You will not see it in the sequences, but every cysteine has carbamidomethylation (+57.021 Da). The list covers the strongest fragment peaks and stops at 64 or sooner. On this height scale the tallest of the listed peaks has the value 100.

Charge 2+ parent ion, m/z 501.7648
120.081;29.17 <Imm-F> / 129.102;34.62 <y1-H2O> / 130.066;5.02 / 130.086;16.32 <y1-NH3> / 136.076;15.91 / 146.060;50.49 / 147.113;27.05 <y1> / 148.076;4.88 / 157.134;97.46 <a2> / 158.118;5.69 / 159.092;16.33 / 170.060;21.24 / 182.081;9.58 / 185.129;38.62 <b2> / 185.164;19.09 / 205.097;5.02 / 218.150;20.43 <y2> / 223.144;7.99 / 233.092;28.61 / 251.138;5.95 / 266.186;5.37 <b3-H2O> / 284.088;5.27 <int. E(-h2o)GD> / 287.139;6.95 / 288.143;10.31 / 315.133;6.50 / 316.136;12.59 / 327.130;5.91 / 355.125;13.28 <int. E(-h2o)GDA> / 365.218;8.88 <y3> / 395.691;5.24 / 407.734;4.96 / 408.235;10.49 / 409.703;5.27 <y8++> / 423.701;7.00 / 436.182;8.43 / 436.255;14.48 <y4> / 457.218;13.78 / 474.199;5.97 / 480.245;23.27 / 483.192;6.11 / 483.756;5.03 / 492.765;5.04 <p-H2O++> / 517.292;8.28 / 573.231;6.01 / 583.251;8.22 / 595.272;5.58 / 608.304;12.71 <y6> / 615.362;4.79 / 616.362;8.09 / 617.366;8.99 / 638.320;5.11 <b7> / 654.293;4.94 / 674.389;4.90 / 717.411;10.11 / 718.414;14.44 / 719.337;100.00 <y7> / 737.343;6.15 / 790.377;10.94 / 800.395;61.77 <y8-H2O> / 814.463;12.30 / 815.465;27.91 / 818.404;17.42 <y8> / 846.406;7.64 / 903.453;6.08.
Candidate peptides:
#1 ALVE(-h2o)GDAFAK (80%)
#2 something else (20%)
Measured neutral mass: 1001.515 Da

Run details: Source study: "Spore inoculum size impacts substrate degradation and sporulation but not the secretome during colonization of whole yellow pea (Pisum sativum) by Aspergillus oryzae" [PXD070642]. The study covers Lathyrus oleraceus and Aspergillus oryzae RIB40. The sample: material: aqueous extract of colonized pea; time: 7 days; medium: whole yellow pea (solid-state fermentation). Proteins were digested with trypsin. The mass spectrometer used for acquisition was Orbitrap Exploris 480.